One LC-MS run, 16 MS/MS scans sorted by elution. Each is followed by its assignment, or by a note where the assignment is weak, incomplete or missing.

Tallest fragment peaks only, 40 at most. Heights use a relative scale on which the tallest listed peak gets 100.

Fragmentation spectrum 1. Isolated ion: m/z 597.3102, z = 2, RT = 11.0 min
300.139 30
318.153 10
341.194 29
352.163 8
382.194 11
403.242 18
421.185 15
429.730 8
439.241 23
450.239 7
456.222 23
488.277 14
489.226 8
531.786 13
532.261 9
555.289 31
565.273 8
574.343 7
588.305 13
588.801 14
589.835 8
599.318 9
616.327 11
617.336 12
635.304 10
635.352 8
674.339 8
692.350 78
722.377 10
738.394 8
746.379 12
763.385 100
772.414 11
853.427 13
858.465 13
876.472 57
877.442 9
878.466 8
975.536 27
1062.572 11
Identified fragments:
- y_3 +HGK, 341.19
- y_4 +D, 456.22
- y_5 +V, 555.29
- y_6 +H, 692.35
- y_7 +A, 763.39
- y_7++, 382.19
- y_8 +I, 876.47
- y_9 +V, 975.54
- y_9++, 488.28
- y_10 +S, 1062.57
- y_10++, 531.79
- b_3 +MSV, 318.15
- b_7, 738.39
- b_8 +D, 853.43
- y_6-H2O, 674.34
- y_8-H2O, 858.47
- y_8-H2O++, 429.73
- b_3-H2O, 300.14
- precursor-H2O++, 588.31
- precursor-NH3++, 588.80
- int HVD, 352.16
Assignment: MSVIAHVDHGK
Reliability: 0.99
Modified residues: none; Molecular formula: C51H84N16O15S

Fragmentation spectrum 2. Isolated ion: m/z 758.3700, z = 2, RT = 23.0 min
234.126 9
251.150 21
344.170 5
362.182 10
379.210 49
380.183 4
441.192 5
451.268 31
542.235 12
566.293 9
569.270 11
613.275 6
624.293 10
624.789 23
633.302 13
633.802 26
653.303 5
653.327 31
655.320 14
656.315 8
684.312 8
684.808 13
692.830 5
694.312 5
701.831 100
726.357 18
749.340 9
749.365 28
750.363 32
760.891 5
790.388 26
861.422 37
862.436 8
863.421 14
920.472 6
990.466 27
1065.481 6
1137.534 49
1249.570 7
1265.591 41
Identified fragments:
- y_3 +YIR, 451.27
- y_4 +D, 566.29
- y_5 +S, 653.33
- y_6 +H, 790.39
- y_7 +A, 861.42
- y_8 +E, 990.47
- y_9 +F, 1137.53
- y_9++, 569.27
- y_10 +Q, 1265.59
- y_10++, 633.30
- y_11++ +H, 701.83
- b_2 +LH, 251.15
- b_3 +Q, 379.21
- b_5 +FE, 655.32
- b_6 +A, 726.36
- b_7 +H, 863.42
- b_9 +SD, 1065.48
- y_10-H2O++, 624.29
- y_10-NH3++, 624.79
- y_11-H2O++, 692.83
- b_3-NH3, 362.18
- precursor-H2O++, 749.37
- int HQFE, 542.24
Assignment: LHQFEAHSDYIR
Reliability: 0.50
Runners-up: IHQFEAHSDYIR (0.50)
Mass alone cannot separate the I and L versions.

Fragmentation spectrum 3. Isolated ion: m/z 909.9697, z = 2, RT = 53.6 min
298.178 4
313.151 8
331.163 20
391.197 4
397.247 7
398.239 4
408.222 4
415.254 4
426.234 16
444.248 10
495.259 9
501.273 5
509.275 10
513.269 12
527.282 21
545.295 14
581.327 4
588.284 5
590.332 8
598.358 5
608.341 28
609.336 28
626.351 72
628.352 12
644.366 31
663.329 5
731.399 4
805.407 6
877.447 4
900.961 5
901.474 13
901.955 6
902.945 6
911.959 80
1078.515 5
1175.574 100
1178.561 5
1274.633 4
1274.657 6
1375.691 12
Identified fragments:
- y_6, 663.33
- y_10, 1078.52
- y_11 +P, 1175.57
- y_11++, 588.28
- y_12 +V, 1274.63
- y_13 +T, 1375.69
- b_3 +TQT, 331.16
- b_4 +L, 444.25
- b_5 +T, 545.30
- b_6 +V, 644.37
- b_3-H2O, 313.15
- b_4-H2O, 426.23
- b_5-H2O, 527.28
- b_6-H2O, 626.35
- precursor-H2O++, 900.96
- int TVP, 298.18
- int TLTV, 415.25
Assignment: TQTLTVPAMNVNDSVTK
Reliability: 0.90
Modified residues: none; Molecular formula: C76H131N21O28S

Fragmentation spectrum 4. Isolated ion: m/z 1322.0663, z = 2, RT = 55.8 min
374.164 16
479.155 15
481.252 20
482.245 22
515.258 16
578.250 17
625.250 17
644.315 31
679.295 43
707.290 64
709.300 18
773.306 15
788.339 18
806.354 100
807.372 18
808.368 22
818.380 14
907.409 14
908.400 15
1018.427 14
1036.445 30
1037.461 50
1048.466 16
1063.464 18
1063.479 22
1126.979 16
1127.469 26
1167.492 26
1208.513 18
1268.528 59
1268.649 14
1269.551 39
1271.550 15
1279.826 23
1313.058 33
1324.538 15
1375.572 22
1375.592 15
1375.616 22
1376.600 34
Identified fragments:
- y_6, 644.32
- y_8 +SS, 818.38
- y_10 +TE, 1048.47
- y_13 +PTE, 1375.59
- b_5, 578.25
- b_6 +E, 707.29
- b_7 +V, 806.35
- b_8 +T, 907.41
- b_9 +E, 1036.45
- b_10 +M, 1167.49
- b_11 +T, 1268.53
- y_13-H2O++, 679.30
- b_3-H2O, 374.16
- b_7-H2O, 788.34
- b_9-H2O, 1018.43
- precursor-H2O++, 1313.06
Assignment: EVYEGEVTEMTPTETESSYGGYGK
Reliability: 0.90
Modified residues: none; Molecular formula: C113H167N25O46S; Source protein: RuvB-like helicase (EDS130_LOCUS11787, A0A816G2E6); Location: 129-152

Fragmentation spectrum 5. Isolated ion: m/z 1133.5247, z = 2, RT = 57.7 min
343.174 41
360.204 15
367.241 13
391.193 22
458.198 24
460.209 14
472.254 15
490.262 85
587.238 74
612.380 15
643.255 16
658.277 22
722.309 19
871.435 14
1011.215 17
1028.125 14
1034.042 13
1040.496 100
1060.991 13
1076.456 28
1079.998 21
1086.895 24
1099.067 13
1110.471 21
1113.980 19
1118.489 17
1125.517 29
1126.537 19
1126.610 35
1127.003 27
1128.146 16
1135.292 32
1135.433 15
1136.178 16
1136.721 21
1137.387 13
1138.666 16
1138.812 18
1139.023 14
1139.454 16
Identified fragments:
- y_19++, 1040.50
- b_3 +ADR, 343.17
- b_4 +D, 458.20
- b_5 +E, 587.24
- b_6 +A, 658.28
- b_10, 1076.46
Assignment: ADRDEASPYAAM[Oxidation]LAAQDVAER
Reliability: 0.90
Modified residues: oxidation on M12; Molecular formula: C93H148N28O36S

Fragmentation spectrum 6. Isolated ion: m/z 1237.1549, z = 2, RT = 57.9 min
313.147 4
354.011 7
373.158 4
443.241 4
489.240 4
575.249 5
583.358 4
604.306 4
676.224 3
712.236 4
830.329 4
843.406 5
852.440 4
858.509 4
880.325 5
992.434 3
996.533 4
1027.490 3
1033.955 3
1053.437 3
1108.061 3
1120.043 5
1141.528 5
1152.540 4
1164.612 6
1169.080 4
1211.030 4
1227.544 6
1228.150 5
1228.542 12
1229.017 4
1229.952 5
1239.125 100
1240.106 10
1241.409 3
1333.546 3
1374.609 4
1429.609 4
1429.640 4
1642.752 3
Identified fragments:
- y_10, 858.51
- b_13, 1374.61
- b_10-H2O, 1027.49
- precursor-H2O++, 1228.15
Assignment: SFDVNKPGAEVDDLKGGVAGGSILK
Reliability: 0.60

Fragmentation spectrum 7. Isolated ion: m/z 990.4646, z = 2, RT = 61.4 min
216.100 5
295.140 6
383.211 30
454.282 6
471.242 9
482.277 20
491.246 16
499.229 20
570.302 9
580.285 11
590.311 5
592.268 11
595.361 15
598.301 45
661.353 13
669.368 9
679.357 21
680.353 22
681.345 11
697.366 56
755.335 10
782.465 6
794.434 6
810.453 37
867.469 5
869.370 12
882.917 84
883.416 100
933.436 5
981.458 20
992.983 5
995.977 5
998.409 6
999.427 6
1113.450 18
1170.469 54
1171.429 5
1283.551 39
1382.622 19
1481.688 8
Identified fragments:
- y_6, 592.27
- y_7 +Y, 755.34
- y_8 +N, 869.37
- y_9 +E, 998.41
- y_10 +D, 1113.45
- y_11 +G, 1170.47
- y_12 +I, 1283.55
- y_13 +V, 1382.62
- y_14 +V, 1481.69
- y_16++ +PW, 882.92
- y_17++ +T, 933.44
- b_2 +NT, 216.10
- b_4 +PW, 499.23
- b_5 +V, 598.30
- b_6 +V, 697.37
- b_7 +I, 810.45
- b_8 +G, 867.47
- b_3-H2O, 295.14
- b_5-H2O, 580.29
- b_6-H2O, 679.36
- b_6-NH3, 680.35
- a_5, 570.30
- a_6, 669.37
- precursor-H2O++, 981.46
- int PWV, 383.21
- int PWVV, 482.28
- int PWVVI, 595.36
- y_16++ 13C, 883.42
Assignment: NTPWVVIGDENYGEGSSR
Reliability: 0.99
Modified residues: none; Molecular formula: C85H126N24O31

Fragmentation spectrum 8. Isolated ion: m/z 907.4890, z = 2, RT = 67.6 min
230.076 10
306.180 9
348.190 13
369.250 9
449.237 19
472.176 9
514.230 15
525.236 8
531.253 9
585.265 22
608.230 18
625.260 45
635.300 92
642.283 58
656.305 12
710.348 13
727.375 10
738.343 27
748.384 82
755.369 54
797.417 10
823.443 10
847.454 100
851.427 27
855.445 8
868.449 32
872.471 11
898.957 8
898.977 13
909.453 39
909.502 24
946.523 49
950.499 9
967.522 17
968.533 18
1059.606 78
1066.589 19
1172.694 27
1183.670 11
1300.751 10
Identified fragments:
- y_4, 348.19
- y_5 +T, 449.24
- y_7 +GE, 635.30
- y_8 +I, 748.38
- y_9 +V, 847.45
- y_10 +V, 946.52
- y_11 +L, 1059.61
- y_12 +I, 1172.69
- y_13 +Q, 1300.75
- b_5, 514.23
- b_6 +Q, 642.28
- b_7 +I, 755.37
- b_8 +L, 868.45
- b_9 +V, 967.52
- b_10 +V, 1066.59
- b_6-NH3, 625.26
- b_7-NH3, 738.34
- b_8-NH3, 851.43
- b_9-NH3, 950.50
- a_7, 727.38
- precursor-NH3++, 898.98
- int ND, 230.08
- int VVIG, 369.25
- int NDNQ, 472.18
- b_9 13C, 968.53
Assignment: AVNDNQILVVIGETGSGK
Reliability: 0.99
Modified residues: none; Molecular formula: C77H132N22O28

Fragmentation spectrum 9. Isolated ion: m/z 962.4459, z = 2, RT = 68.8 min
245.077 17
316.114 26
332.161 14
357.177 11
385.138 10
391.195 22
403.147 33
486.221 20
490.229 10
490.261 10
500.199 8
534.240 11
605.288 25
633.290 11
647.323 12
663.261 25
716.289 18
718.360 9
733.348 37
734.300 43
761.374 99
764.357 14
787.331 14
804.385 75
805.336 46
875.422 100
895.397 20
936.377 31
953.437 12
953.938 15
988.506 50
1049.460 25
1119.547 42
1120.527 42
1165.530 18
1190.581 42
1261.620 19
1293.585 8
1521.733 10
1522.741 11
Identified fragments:
- y_10, 1119.55
- y_11 +A, 1190.58
- y_12 +A, 1261.62
- y_14 +PY, 1521.73
- y_14++, 761.37
- b_2 +DE, 245.08
- b_3 +A, 316.11
- b_4 +S, 403.15
- b_5 +P, 500.20
- b_6 +Y, 663.26
- b_7 +A, 734.30
- b_8 +A, 805.34
- b_4-H2O, 385.14
- b_7-H2O, 716.29
- b_8-H2O, 787.33
- precursor-H2O++, 953.44
- int PYA, 332.16
- precursor-H2O++ 13C, 953.94
- y_14 13C, 1522.74
Assignment: DEASPYAAM[Oxidation]LAAQDVAER
Reliability: 0.90
Modified residues: oxidation on M9; Molecular formula: C80H126N22O31S

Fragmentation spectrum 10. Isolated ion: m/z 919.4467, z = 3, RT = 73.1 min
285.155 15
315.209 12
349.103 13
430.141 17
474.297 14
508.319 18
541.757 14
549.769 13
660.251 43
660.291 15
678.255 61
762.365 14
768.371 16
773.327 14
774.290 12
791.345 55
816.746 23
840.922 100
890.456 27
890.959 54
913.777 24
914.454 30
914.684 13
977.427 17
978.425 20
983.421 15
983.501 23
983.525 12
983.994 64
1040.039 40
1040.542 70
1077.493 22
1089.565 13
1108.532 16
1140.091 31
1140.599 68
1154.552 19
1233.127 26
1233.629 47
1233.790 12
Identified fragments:
- y_4, 474.30
- y_16++, 840.92
- y_17++ +V, 890.46
- y_18++ +W, 983.50
- y_19++ +L, 1040.04
- y_20++ +V, 1089.57
- y_21++ +T, 1140.09
- y_23++ +GE, 1233.13
- b_3 +MC[Carbamidomethyl]G, 349.10
- b_6 +ETV, 678.26
- b_7 +L, 791.35
- b_8 +W, 977.43
- b_6-H2O, 660.25
- b_7-H2O, 773.33
- precursor-NH3+++, 913.78
- int PGC[Carbamidomethyl]D, 430.14
- y_17++ 13C, 890.96
- b_8 13C, 978.43
- y_19++ 13C, 1040.54
- y_21++ 13C, 1140.60
- y_23++ 13C, 1233.63
Assignment: MC[Carbamidomethyl]GETVLWVPGC[Carbamidomethyl]DHAGIATQVVVEK
Reliability: 0.90
Modified residues: carbamidomethylation on C2 and carbamidomethylation on C12; Molecular formula: C119H190N32O37S3

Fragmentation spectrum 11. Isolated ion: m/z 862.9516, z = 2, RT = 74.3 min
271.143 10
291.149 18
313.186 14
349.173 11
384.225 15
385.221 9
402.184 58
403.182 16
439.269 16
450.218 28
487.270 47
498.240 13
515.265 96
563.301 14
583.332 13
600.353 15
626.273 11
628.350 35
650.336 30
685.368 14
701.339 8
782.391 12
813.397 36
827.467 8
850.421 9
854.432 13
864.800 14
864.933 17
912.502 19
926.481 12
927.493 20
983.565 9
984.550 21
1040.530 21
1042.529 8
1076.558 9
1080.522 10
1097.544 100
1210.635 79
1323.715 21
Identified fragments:
- y_3 +DSK, 349.17
- y_4 +T, 450.22
- y_5 +L, 563.30
- y_6 +S, 650.34
- y_7 +Y, 813.40
- y_8 +I, 926.48
- y_9 +N, 1040.53
- y_10 +G, 1097.54
- y_11 +I, 1210.64
- y_12 +I, 1323.72
- b_4, 402.18
- b_5 +I, 515.27
- b_6 +I, 628.35
- b_7 +G, 685.37
- b_9 +NI, 912.50
- y_10-NH3, 1080.52
- b_5-NH3, 498.24
- b_8-NH3, 782.39
- a_5, 487.27
- a_6, 600.35
- precursor-NH3++, 854.43
- int AQI, 313.19
- int AAQI, 384.23
Assignment: MAAQIIGNIYSLTDSK
Reliability: 0.99
Modified residues: none; Molecular formula: C75H125N19O25S

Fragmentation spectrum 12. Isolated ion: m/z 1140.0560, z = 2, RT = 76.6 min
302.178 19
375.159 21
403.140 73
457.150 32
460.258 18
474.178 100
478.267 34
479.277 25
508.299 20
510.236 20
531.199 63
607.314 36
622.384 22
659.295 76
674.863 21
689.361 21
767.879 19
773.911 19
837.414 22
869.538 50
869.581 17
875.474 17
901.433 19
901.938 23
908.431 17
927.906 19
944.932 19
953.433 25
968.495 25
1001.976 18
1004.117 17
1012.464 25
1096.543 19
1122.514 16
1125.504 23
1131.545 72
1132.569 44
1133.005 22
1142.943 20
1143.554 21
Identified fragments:
- y_4, 478.27
- y_5 +E, 607.31
- b_3 +C[Carbamidomethyl]NQ, 403.14
- b_4 +A, 474.18
- b_5 +G, 531.20
- b_6 +K, 659.30
- b_9 +PVI, 968.50
- b_16++, 901.43
- b_17++ +S, 944.93
- y_4-H2O, 460.26
- b_4-NH3, 457.15
- precursor-NH3++, 1131.55
- b_16++ 13C, 901.94
Assignment: C[Carbamidomethyl]NQAGKPVIC[Carbamidomethyl]ATQMLESMIK
Reliability: 0.90
Modified residues: carbamidomethylation on C1 and carbamidomethylation on C10; Molecular formula: C94H163N27O30S4

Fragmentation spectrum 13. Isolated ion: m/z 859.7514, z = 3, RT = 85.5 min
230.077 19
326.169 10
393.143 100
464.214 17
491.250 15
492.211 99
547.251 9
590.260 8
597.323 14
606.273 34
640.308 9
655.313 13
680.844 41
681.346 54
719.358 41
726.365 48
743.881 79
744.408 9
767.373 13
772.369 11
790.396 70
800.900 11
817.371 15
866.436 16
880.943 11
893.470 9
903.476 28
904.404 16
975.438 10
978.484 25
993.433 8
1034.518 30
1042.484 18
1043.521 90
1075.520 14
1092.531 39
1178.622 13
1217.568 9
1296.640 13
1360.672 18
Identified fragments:
- y_4, 491.25
- y_5 +D, 606.27
- y_6 +I, 719.36
- y_7 +A, 790.40
- y_8 +I, 903.48
- y_9 +M, 1034.52
- y_12 +PQT, 1360.67
- y_12++, 680.84
- y_16++, 880.94
- y_19++ +PEV, 1043.52
- b_2 +DN, 230.08
- b_3 +Y, 393.14
- b_4 +V, 492.21
- b_7 +PEV, 817.37
- b_8 +S, 904.40
- b_9 +A, 975.44
- b_11 +LE, 1217.57
- a_4, 464.21
- int VPE, 326.17
- int PEVSAL, 597.32
- y_12++ 13C, 681.35
Assignment: DNYVPEVSALEPQTMIAIDQDTK
Reliability: 0.99
Modified residues: none; Molecular formula: C111H177N27O41S; Source protein: Small ribosomal subunit protein eS17 (EDS130_LOCUS29502, A0A815BZB1); Location: 82-104

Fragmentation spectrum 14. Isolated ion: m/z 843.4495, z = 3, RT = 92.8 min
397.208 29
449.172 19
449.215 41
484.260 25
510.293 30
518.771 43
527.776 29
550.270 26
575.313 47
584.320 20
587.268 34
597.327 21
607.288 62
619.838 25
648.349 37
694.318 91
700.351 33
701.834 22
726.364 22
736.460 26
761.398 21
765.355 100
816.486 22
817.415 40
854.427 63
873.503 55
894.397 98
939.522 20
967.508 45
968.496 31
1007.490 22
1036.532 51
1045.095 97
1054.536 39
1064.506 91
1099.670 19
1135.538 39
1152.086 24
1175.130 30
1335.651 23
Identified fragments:
- y_4, 449.22
- y_5 +T, 550.27
- y_6 +G, 607.29
- y_7 +S, 694.32
- y_8 +A, 765.36
- y_9 +E, 894.40
- y_10 +L, 1007.49
- y_11 +G, 1064.51
- y_12 +A, 1135.54
- y_14 +SL, 1335.65
- b_7, 736.46
- int PAID, 397.21
- int PAIDL, 510.29
- int PAIDLS, 597.33
Assignment: IIPAIDLSEQISLAGLEASGTGNMK
Reliability: 0.90
Modified residues: none; Molecular formula: C109H186N28O38S
Looks chimeric with: ISEEQLIGLLEQVSK [z=2] - b_5 587.27, b_6 700.35, y_7 816.49, y_8 873.50, y_10 1099.67

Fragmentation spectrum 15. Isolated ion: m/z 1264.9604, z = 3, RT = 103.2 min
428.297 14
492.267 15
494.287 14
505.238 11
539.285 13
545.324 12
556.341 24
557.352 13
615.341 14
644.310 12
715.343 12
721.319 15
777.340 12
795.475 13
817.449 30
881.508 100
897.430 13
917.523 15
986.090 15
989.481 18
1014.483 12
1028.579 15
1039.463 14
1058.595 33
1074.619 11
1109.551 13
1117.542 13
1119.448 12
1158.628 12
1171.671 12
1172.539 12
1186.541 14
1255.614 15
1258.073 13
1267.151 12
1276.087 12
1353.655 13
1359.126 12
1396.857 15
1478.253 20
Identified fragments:
- y_5, 556.34
- y_8 +PLD, 881.51
- y_9 +F, 1028.58
- y_18++, 989.48
- b_7, 817.45
- b_10 +VAA, 1058.60
- b_11 +I, 1171.67
- y_25-H2O++, 1359.13
Assignment: ALELLNYVAAIDDEGDLTELGSMMAEFPLDPQLAK
Reliability: 0.60

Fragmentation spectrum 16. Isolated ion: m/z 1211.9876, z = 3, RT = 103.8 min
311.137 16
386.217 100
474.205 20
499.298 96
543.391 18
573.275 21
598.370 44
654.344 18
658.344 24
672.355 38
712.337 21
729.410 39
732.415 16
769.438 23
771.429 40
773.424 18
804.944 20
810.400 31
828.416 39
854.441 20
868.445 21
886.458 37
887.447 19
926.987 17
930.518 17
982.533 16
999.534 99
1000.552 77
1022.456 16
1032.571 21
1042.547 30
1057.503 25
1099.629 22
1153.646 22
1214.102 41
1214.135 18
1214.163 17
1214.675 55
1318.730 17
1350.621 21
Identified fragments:
- y_3 +PNR, 386.22
- y_4 +L, 499.30
- y_5 +V, 598.37
- y_6 +M, 729.41
- y_9 +ASL, 1000.55
- y_10 +V, 1099.63
- b_7, 672.36
- b_8 +V, 771.43
- b_9 +D, 886.46
- b_10 +I, 999.53
- y_9-H2O, 982.53
- y_14-NH3++, 769.44
- b_7-H2O, 654.34
- b_9-H2O, 868.45
- int NDLM, 474.21
Assignment: LTDAGTLVDIPGLNDLMLVQINDIVASLMVLPNR
Reliability: 0.90
Modified residues: none; Molecular formula: C160H273N41O50S2

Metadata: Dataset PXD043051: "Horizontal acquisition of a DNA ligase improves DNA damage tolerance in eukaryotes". Biological source: Adineta vaga. Protein digestion was performed with trypsin. The instrument used was timsTOF Pro.